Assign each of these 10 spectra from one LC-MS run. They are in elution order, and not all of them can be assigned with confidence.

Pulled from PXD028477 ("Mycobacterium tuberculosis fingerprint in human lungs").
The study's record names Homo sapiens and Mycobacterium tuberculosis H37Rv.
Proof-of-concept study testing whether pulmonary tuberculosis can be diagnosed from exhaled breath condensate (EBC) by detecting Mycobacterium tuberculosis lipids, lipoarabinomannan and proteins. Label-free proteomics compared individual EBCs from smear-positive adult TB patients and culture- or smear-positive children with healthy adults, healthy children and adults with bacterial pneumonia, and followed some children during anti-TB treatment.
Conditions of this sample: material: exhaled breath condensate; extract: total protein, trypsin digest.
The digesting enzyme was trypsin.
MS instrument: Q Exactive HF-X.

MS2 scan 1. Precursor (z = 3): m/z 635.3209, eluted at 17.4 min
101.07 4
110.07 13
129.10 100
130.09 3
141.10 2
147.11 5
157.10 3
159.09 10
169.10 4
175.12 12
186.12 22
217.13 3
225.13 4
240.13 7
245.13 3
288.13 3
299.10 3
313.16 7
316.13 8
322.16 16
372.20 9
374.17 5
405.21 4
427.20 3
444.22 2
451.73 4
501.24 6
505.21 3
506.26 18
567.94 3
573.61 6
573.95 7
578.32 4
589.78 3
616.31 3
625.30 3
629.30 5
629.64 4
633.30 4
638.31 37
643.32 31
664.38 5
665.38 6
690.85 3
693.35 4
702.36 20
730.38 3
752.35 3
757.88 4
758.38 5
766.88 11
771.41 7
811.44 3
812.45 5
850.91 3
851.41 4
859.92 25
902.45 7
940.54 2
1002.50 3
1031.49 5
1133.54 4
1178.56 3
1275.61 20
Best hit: GKWEKPFEMKHTTER
Probability: 99%
Other possibilities: -
PTMs: none; Precursor mass error: -0.1 ppm; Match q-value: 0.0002; Source protein: Alpha-1-antiproteinase (SERPINA1, P34955)
Fragment ions:
101.07 4 ?
110.07 13 Imm-H
129.10 100 ?
130.09 3 ?
141.10 2 ?
147.11 5 ?
157.10 3 ?
159.09 10 Imm-W
169.10 4 b2-NH3
175.12 12 y1
186.12 22 b2
217.13 3 int PF-CO
225.13 4 ?
240.13 7 ?
245.13 3 int PF
288.13 3 int WE-CO
299.10 3 ?
313.16 7 y5-H2O(2+)
316.13 8 int WE
322.16 16 y5(2+)
372.20 9 b3
374.17 5 int PFE
405.21 4 y3
427.20 3 ?
444.22 2 int KWE
451.73 4 y7(2+)
501.24 6 b4
505.21 3 int PFEM
506.26 18 y4
567.94 3 ?
573.61 6 y13(3+)
573.95 7 y13(3+) isotope
578.32 4 ?
589.78 3 y9(2+)
616.31 3 y14(3+)
625.30 3 y5-H2O
629.30 5 ?
629.64 4 parent-NH3(3+)
633.30 4 int PFEMK
638.31 37 y10(2+)
643.32 31 y5
664.38 5 ?
665.38 6 ?
690.85 3 b11-H2O(2+)
693.35 4 y11-H2O(2+)
702.36 20 y11(2+)
730.38 3 ?
752.35 3 ?
757.88 4 y12-H2O(2+)
758.38 5 y12-H2O(2+) isotope
766.88 11 y12(2+)
771.41 7 y6
811.44 3 ?
812.45 5 ?
850.91 3 y13-H2O(2+)
851.41 4 y13-NH3(2+)
859.92 25 y13(2+)
902.45 7 y7
940.54 2 ?
1002.50 3 b8
1031.49 5 y8
1133.54 4 b9
1178.56 3 y9
1275.61 20 y10

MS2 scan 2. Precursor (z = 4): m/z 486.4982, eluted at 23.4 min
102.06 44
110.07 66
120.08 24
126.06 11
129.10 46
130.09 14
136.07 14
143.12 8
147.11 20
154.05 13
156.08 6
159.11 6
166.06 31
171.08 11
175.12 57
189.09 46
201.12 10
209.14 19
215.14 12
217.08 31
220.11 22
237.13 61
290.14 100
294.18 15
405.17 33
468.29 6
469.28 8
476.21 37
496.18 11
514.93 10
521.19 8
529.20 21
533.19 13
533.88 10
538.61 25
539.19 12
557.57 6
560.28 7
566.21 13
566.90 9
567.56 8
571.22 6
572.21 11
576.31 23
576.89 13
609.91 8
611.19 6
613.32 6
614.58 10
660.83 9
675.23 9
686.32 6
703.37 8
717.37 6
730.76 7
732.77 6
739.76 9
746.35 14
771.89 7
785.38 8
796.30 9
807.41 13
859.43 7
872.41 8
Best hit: SEIAHRFKDLGEEHFK
Probability: 99%
Other possibilities: -
PTMs: none; Precursor mass error: -3.1 ppm; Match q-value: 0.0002; Source protein: Albumin (ALB, P02769)
Fragment ions:
102.06 44 Imm-E
110.07 66 Imm-H
120.08 24 Imm-F
126.06 11 ?
129.10 46 y1-H2O
130.09 14 y1-NH3
136.07 14 ?
143.12 8 ?
147.11 20 y1
154.05 13 ?
156.08 6 ?
159.11 6 ?
166.06 31 ?
171.08 11 ?
175.12 57 ?
189.09 46 a2
201.12 10 ?
209.14 19 ?
215.14 12 ?
217.08 31 b2
220.11 22 ?
237.13 61 ?
290.14 100 ?
294.18 15 y2
405.17 33 ?
468.29 6 ?
469.28 8 ?
476.21 37 ?
496.18 11 ?
514.93 10 y12(3+)
521.19 8 ?
529.20 21 ?
533.19 13 ?
533.88 10 ?
538.61 25 y13(3+)
539.19 12 ?
557.57 6 ?
560.28 7 y4
566.21 13 ?
566.90 9 ?
567.56 8 ?
571.22 6 ?
572.21 11 ?
576.31 23 y14(3+)
576.89 13 ?
609.91 8 ?
611.19 6 ?
613.32 6 ?
614.58 10 ?
660.83 9 ?
675.23 9 ?
686.32 6 ?
703.37 8 y11(2+)
717.37 6 ?
730.76 7 ?
732.77 6 ?
739.76 9 ?
746.35 14 y6
771.89 7 y12(2+)
785.38 8 ?
796.30 9 ?
807.41 13 y13(2+)
859.43 7 y7
872.41 8 ?

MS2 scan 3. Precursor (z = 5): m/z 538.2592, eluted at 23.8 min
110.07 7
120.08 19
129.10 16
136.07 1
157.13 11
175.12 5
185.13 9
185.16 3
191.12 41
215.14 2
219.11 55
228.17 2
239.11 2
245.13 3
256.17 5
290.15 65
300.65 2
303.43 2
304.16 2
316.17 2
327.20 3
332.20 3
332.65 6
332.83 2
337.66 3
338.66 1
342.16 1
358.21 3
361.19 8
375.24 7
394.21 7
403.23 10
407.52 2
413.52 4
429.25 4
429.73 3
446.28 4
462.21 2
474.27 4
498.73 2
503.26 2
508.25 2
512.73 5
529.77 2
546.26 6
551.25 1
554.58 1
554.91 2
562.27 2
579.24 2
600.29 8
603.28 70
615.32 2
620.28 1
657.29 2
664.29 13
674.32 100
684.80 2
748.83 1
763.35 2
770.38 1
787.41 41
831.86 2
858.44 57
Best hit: HTTERDFHVDEQTTVKVPM(ox)MNR
Probability: 50%
Other possibilities: HTTERDFHVDEQTTVKVPMM(ox)NR (40%)
These differ only in where the modification sits.
Source protein: Alpha-1-antiproteinase (SERPINA1, P34955)
Fragment ions under the best match:
110.07 7 Imm-H
120.08 19 Imm-F
129.10 16 ?
136.07 1 ?
157.13 11 ?
175.12 5 y1
185.13 9 ?
185.16 3 ?
191.12 41 ?
215.14 2 ?
219.11 55 ?
228.17 2 ?
239.11 2 b2
245.13 3 ?
256.17 5 ?
290.15 65 ?
300.65 2 y5-CH4SO(2+)
303.43 2 ?
304.16 2 ?
316.17 2 ?
327.20 3 ?
332.20 3 ?
332.65 6 y5(2+)
332.83 2 ?
337.66 3 ?
338.66 1 ?
342.16 1 b8(3+)
358.21 3 ?
361.19 8 ?
375.24 7 ?
394.21 7 ?
403.23 10 ?
407.52 2 ?
413.52 4 b10(3+)
429.25 4 ?
429.73 3 ?
446.28 4 ?
462.21 2 ?
474.27 4 ?
498.73 2 ?
503.26 2 ?
508.25 2 ?
512.73 5 b8(2+)
529.77 2 ?
546.26 6 ?
551.25 1 ?
554.58 1 ?
554.91 2 ?
562.27 2 b9(2+)
579.24 2 ?
600.29 8 y5-CH4SO
603.28 70 ?
615.32 2 ?
620.28 1 ?
657.29 2 ?
664.29 13 y5
674.32 100 ?
684.80 2 ?
748.83 1 ?
763.35 2 y6
770.38 1 ?
787.41 41 ?
831.86 2 ?
858.44 57 ?

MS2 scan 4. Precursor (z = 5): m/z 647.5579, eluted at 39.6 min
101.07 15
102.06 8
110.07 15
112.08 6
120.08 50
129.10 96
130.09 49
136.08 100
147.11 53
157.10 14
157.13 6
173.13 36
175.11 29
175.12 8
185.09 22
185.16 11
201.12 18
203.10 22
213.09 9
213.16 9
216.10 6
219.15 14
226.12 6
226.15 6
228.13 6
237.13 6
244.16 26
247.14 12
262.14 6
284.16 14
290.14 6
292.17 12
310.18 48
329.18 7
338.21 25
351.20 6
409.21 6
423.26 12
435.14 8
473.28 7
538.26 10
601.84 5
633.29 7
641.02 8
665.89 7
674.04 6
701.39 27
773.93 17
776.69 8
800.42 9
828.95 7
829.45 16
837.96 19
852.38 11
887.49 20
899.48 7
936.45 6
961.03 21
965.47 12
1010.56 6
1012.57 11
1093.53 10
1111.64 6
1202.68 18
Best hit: TTVLVKNEESLVFVQTDKPIYKPEQTVK
Probability: 90%
Other possibilities: -
PTMs: none; Precursor mass error: -2.0 ppm; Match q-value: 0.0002; Source protein: Alpha-2-macroglobulin (A2M, Q7SIH1)
Fragment ions:
101.07 15 Imm-Q
102.06 8 Imm-E
110.07 15 ?
112.08 6 ?
120.08 50 Imm-F
129.10 96 y1-H2O
130.09 49 y1-NH3
136.08 100 Imm-Y
147.11 53 y1
157.10 14 ?
157.13 6 ?
173.13 36 int TV-CO
175.11 29 a2
175.12 8 ?
185.09 22 b2-H2O
185.16 11 int VL-CO
201.12 18 int TV
203.10 22 b2
213.09 9 ?
213.16 9 int VL
216.10 6 ?
219.15 14 int VF-CO
226.12 6 ?
226.15 6 int KP
228.13 6 int VQ
237.13 6 ?
244.16 26 ?
247.14 12 int VF
262.14 6 ?
284.16 14 b3-H2O
290.14 6 ?
292.17 12 int YK
310.18 48 ?
329.18 7 int VQT
338.21 25 ?
351.20 6 y6(2+)
409.21 6 ?
423.26 12 ?
435.14 8 ?
473.28 7 ?
538.26 10 ?
601.84 5 y10(2+)
633.29 7 ?
641.02 8 y16(3+)
665.89 7 y11(2+)
674.04 6 y17(3+)
701.39 27 y6
773.93 17 y13(2+)
776.69 8 ?
800.42 9 ?
828.95 7 y14-H2O(2+)
829.45 16 y14-NH3(2+)
837.96 19 y14(2+)
852.38 11 ?
887.49 20 y15(2+)
899.48 7 ?
936.45 6 ?
961.03 21 y16(2+)
965.47 12 ?
1010.56 6 y17(2+)
1012.57 11 ?
1093.53 10 ?
1111.64 6 ?
1202.68 18 y10

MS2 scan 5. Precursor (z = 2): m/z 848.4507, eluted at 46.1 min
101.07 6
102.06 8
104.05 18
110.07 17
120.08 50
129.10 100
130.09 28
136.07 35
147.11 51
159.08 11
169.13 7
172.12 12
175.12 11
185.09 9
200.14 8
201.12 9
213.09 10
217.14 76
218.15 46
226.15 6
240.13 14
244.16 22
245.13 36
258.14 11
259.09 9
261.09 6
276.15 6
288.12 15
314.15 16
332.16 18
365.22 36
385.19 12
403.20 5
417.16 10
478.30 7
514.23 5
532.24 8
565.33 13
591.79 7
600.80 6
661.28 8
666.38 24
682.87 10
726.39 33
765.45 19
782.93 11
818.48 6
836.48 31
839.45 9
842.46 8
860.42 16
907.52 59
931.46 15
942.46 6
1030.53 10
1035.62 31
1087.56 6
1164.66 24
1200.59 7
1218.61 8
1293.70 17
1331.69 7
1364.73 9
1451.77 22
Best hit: MLSAEEKAAVTSLFAK
Probability: 99%
Other possibilities: -
PTMs: none; Precursor mass error: -2.6 ppm; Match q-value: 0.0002; Source protein: Hemoglobin fetal subunit beta (P02081)
Fragment ions:
101.07 6 ?
102.06 8 Imm-E
104.05 18 Imm-M
110.07 17 ?
120.08 50 Imm-F
129.10 100 y1-H2O
130.09 28 y1-NH3
136.07 35 ?
147.11 51 y1
159.08 11 int SA
169.13 7 ?
172.12 12 ?
175.12 11 ?
185.09 9 ?
200.14 8 y2-H2O
201.12 9 y2-NH3
213.09 10 ?
217.14 76 a2
218.15 46 y2
226.15 6 ?
240.13 14 int EK-H2O
244.16 22 ?
245.13 36 b2
258.14 11 int EK
259.09 9 int EE
261.09 6 ?
276.15 6 ?
288.12 15 int SAE
314.15 16 b3-H2O
332.16 18 b3
365.22 36 y3
385.19 12 b4-H2O
403.20 5 b4
417.16 10 int SAEE
478.30 7 y4
514.23 5 b5-H2O
532.24 8 b5
565.33 13 y5
591.79 7 ?
600.80 6 b12-H2O(2+)
661.28 8 b6
666.38 24 y6
682.87 10 y13(2+)
726.39 33 y14(2+)
765.45 19 y7
782.93 11 y15(2+)
818.48 6 y8-H2O
836.48 31 y8
839.45 9 parent-H2O(2+)
842.46 8 ?
860.42 16 b8
907.52 59 y9
931.46 15 b9
942.46 6 ?
1030.53 10 b10
1035.62 31 y10
1087.56 6 ?
1164.66 24 y11
1200.59 7 b12-H2O
1218.61 8 b12
1293.70 17 y12
1331.69 7 b13
1364.73 9 y13
1451.77 22 y14

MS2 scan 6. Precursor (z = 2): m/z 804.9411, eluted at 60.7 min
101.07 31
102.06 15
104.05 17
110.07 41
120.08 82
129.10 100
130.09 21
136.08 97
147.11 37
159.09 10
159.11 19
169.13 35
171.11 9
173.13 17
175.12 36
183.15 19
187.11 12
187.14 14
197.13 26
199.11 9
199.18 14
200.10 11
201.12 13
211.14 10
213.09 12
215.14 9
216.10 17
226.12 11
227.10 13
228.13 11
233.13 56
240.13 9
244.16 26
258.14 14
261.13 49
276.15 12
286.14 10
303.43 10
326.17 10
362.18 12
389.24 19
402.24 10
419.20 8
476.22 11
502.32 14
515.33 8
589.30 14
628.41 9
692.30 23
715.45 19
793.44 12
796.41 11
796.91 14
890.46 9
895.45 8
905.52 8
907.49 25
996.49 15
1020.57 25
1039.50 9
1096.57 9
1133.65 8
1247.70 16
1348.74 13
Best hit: M(ox)LTNLINSGFILEK
Probability: 99%
Other possibilities: -
PTMs: oxidation on M1; Precursor mass error: +5.2 ppm; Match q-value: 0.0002; Source protein: Glutamine synthetase (glnA1, P9WN39)
Fragment ions:
101.07 31 ?
102.06 15 Imm-E
104.05 17 Imm-M
110.07 41 ?
120.08 82 Imm-F
129.10 100 y1-H2O
130.09 21 y1-NH3
136.08 97 ?
147.11 37 y1
159.09 10 ?
159.11 19 ?
169.13 35 ?
171.11 9 ?
173.13 17 ?
175.12 36 ?
183.15 19 ?
187.11 12 ?
187.14 14 ?
197.13 26 b2-CH4SO
199.11 9 ?
199.18 14 ?
200.10 11 ?
201.12 13 ?
211.14 10 ?
213.09 12 ?
215.14 9 ?
216.10 17 ?
226.12 11 ?
227.10 13 ?
228.13 11 ?
233.13 56 a2
240.13 9 ?
244.16 26 ?
258.14 14 y2-H2O
261.13 49 b2
276.15 12 y2
286.14 10 ?
303.43 10 ?
326.17 10 ?
362.18 12 b3
389.24 19 y3
402.24 10 ?
419.20 8 ?
476.22 11 b4
502.32 14 y4
515.33 8 ?
589.30 14 b5
628.41 9 ?
692.30 23 ?
715.45 19 ?
793.44 12 y7
796.41 11 parent-NH3(2+)
796.91 14 parent-NH3(2+) isotope
890.46 9 y8-NH3
895.45 8 ?
905.52 8 ?
907.49 25 y8
996.49 15 ?
1020.57 25 y9
1039.50 9 ?
1096.57 9 ?
1133.65 8 y10
1247.70 16 y11
1348.74 13 y12

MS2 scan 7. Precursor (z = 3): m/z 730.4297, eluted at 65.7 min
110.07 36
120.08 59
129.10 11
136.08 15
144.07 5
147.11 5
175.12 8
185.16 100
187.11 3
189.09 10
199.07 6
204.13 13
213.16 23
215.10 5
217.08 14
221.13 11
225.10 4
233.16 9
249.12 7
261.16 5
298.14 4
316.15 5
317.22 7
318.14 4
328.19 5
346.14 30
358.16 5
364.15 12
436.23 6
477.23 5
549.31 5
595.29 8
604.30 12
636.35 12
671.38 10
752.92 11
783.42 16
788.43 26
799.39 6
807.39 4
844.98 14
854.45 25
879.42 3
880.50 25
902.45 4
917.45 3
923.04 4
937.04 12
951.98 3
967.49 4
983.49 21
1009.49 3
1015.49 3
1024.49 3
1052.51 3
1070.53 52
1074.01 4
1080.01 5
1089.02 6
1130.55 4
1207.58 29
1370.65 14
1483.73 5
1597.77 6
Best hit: ELRRPYTVAIAAYALALLGK
Probability: 90%
Other possibilities: -
PTMs: none; Precursor mass error: -2.7 ppm; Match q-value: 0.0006; Source protein: Complement C3 (C3, Q2UVX4)
Fragment ions:
110.07 36 ?
120.08 59 ?
129.10 11 y1-H2O
136.08 15 Imm-Y
144.07 5 ?
147.11 5 y1
175.12 8 ?
185.16 100 ?
187.11 3 y2-NH3
189.09 10 ?
199.07 6 ?
204.13 13 y2
213.16 23 ?
215.10 5 ?
217.08 14 ?
221.13 11 ?
225.10 4 ?
233.16 9 ?
249.12 7 ?
261.16 5 ?
298.14 4 ?
316.15 5 ?
317.22 7 y3
318.14 4 ?
328.19 5 ?
346.14 30 ?
358.16 5 ?
364.15 12 ?
436.23 6 ?
477.23 5 ?
549.31 5 ?
595.29 8 ?
604.30 12 ?
636.35 12 ?
671.38 10 b12(2+)
752.92 11 b13(2+)
783.42 16 ?
788.43 26 b14(2+)
799.39 6 ?
807.39 4 ?
844.98 14 b15(2+)
854.45 25 ?
879.42 3 ?
880.50 25 b16(2+)
902.45 4 ?
917.45 3 ?
923.04 4 ?
937.04 12 b17(2+)
951.98 3 ?
967.49 4 ?
983.49 21 ?
1009.49 3 ?
1015.49 3 ?
1024.49 3 ?
1052.51 3 ?
1070.53 52 ?
1074.01 4 ?
1080.01 5 ?
1089.02 6 ?
1130.55 4 ?
1207.58 29 ?
1370.65 14 ?
1483.73 5 ?
1597.77 6 ?

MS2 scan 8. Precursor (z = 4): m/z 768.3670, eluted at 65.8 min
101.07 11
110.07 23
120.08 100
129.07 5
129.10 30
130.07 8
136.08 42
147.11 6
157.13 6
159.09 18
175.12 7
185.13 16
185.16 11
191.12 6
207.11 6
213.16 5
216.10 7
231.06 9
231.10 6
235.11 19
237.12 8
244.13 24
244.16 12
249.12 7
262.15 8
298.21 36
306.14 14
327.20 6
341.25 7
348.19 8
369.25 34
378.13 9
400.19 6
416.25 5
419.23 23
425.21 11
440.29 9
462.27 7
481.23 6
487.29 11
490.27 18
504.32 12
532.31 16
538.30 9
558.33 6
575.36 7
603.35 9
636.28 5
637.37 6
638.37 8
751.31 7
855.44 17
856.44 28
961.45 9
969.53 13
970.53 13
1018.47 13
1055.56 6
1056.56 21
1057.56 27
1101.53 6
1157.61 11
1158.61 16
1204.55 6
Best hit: FSSHVSGTLGQFYQDVLWGPLDTADDSK
Probability: 90%
Other possibilities: -
PTMs: none; Precursor mass error: +1.1 ppm; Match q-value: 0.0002; Source protein: Inter-alpha-trypsin inhibitor heavy chain H4 (ITIH4, Q3T052)
Fragment ions:
101.07 11 Imm-Q
110.07 23 Imm-H
120.08 100 Imm-F
129.07 5 ?
129.10 30 y1-H2O
130.07 8 ?
136.08 42 Imm-Y
147.11 6 y1
157.13 6 ?
159.09 18 Imm-W
175.12 7 ?
185.13 16 ?
185.16 11 ?
191.12 6 ?
207.11 6 a2
213.16 5 ?
216.10 7 ?
231.06 9 ?
231.10 6 ?
235.11 19 b2
237.12 8 ?
244.13 24 int VSG
244.16 12 ?
249.12 7 ?
262.15 8 ?
298.21 36 ?
306.14 14 ?
327.20 6 ?
341.25 7 ?
348.19 8 ?
369.25 34 ?
378.13 9 ?
400.19 6 ?
416.25 5 ?
419.23 23 ?
425.21 11 ?
440.29 9 ?
462.27 7 ?
481.23 6 y9(2+)
487.29 11 ?
490.27 18 ?
504.32 12 ?
532.31 16 ?
538.30 9 ?
558.33 6 ?
575.36 7 ?
603.35 9 ?
636.28 5 y6
637.37 6 ?
638.37 8 ?
751.31 7 y7
855.44 17 ?
856.44 28 ?
961.45 9 y9
969.53 13 ?
970.53 13 ?
1018.47 13 y10
1055.56 6 ?
1056.56 21 ?
1057.56 27 ?
1101.53 6 b11
1157.61 11 ?
1158.61 16 ?
1204.55 6 y11
Apparently also in the isolation window: DDFTSLSMVLYSR, charge 2, m/z 767.37; its peaks: 175.12 is y1 | 231.06 is b2 | 262.15 is y2 | 378.13 is b3 | 425.21 is y3 | 538.30 is y4 | 637.37 is y5 | 855.44 is y7

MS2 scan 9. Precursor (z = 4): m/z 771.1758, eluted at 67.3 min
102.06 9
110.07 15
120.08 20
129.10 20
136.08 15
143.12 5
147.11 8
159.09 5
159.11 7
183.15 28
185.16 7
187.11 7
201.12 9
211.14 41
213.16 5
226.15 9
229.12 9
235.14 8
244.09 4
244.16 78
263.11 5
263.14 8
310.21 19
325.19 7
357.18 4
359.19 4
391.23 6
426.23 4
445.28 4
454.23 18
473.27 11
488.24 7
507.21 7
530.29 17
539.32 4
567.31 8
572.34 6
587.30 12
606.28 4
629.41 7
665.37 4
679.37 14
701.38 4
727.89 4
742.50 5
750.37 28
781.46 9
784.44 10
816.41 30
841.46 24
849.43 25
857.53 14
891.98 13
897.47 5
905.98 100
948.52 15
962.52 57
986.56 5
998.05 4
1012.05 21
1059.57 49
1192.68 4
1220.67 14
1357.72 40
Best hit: FRIVLLDESFHPLNELVPLVYVEDPK
Probability: 99%
Other possibilities: -
PTMs: none; Precursor mass error: +5.0 ppm; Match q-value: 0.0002; Source protein: Alpha-2-macroglobulin (A2M, Q7SIH1)
Fragment ions:
102.06 9 Imm-E
110.07 15 Imm-H
120.08 20 Imm-F
129.10 20 y1-H2O
136.08 15 Imm-Y
143.12 5 ?
147.11 8 y1
159.09 5 ?
159.11 7 ?
183.15 28 int PL-CO
185.16 7 int IV-CO
187.11 7 ?
201.12 9 int LD-CO
211.14 41 int PL
213.16 5 int IV
226.15 9 y2-H2O
229.12 9 int LD
235.14 8 int VY-CO
244.09 4 int NE
244.16 78 y2
263.11 5 ?
263.14 8 int VY
310.21 19 int LVP
325.19 7 int PLN
357.18 4 int LNE
359.19 4 y3
391.23 6 ?
426.23 4 ?
445.28 4 ?
454.23 18 int PLNE
473.27 11 int PLVY
488.24 7 y4
507.21 7 int YVED
530.29 17 y9(2+)
539.32 4 ?
567.31 8 int PLNEL
572.34 6 int PLVYV
587.30 12 y5
606.28 4 ?
629.41 7 b5
665.37 4 ?
679.37 14 b11(2+)
701.38 4 int PLVYVE
727.89 4 b12(2+)
742.50 5 b6
750.37 28 y6
781.46 9 ?
784.44 10 b13(2+)
816.41 30 ?
841.46 24 b14(2+)
849.43 25 y7
857.53 14 b7
891.98 13 ?
897.47 5 b15-NH3(2+)
905.98 100 b15(2+)
948.52 15 ?
962.52 57 y8
986.56 5 b8
998.05 4 ?
1012.05 21 b17(2+)
1059.57 49 y9
1192.68 4 a10
1220.67 14 b10
1357.72 40 b11

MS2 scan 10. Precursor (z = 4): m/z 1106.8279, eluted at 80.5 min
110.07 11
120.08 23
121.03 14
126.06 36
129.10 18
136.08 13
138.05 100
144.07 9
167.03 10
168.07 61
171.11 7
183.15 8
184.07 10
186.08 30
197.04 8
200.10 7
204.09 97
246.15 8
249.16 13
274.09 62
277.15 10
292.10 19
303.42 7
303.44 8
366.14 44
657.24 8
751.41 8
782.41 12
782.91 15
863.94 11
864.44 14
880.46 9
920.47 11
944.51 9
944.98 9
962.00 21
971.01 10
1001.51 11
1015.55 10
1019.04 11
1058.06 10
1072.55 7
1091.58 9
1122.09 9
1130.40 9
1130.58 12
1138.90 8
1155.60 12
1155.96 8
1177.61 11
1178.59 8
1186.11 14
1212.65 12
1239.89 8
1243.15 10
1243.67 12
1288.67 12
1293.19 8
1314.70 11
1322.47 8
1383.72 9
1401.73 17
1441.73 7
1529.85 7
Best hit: YIFHSFIERLWAYLTIQQLLEQMVSALDAEKQALEAR
Probability: 99%
Other possibilities: -
PTMs: none; Precursor mass error: -4.8 ppm; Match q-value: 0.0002; Source protein: Inter-alpha-trypsin inhibitor heavy chain H4 (ITIH4, Q3T052)
Fragment ions:
110.07 11 Imm-H
120.08 23 Imm-F
121.03 14 ?
126.06 36 ?
129.10 18 ?
136.08 13 Imm-Y
138.05 100 ?
144.07 9 ?
167.03 10 ?
168.07 61 ?
171.11 7 ?
183.15 8 ?
184.07 10 ?
186.08 30 ?
197.04 8 ?
200.10 7 ?
204.09 97 ?
246.15 8 y2
249.16 13 a2
274.09 62 ?
277.15 10 b2
292.10 19 ?
303.42 7 ?
303.44 8 ?
366.14 44 ?
657.24 8 ?
751.41 8 ?
782.41 12 b12(2+)
782.91 15 b12(2+) isotope
863.94 11 b13(2+)
864.44 14 b13(2+) isotope
880.46 9 y16(2+)
920.47 11 b14(2+)
944.51 9 y8
944.98 9 y17(2+)
962.00 21 b15-H2O(2+)
971.01 10 b15(2+)
1001.51 11 y18(2+)
1015.55 10 y9
1019.04 11 b16-NH3(2+)
1058.06 10 y19(2+)
1072.55 7 ?
1091.58 9 b17(2+)
1122.09 9 y20(2+)
1130.40 9 ?
1130.58 12 y10
1138.90 8 ?
1155.60 12 b18(2+)
1155.96 8 ?
1177.61 11 y21-NH3(2+)
1178.59 8 ?
1186.11 14 y21(2+)
1212.65 12 ?
1239.89 8 ?
1243.15 10 ?
1243.67 12 y11
1288.67 12 y33(3+)
1293.19 8 y23(2+)
1314.70 11 y12
1322.47 8 ?
1383.72 9 y13-H2O
1401.73 17 y13
1441.73 7 ?
1529.85 7 ?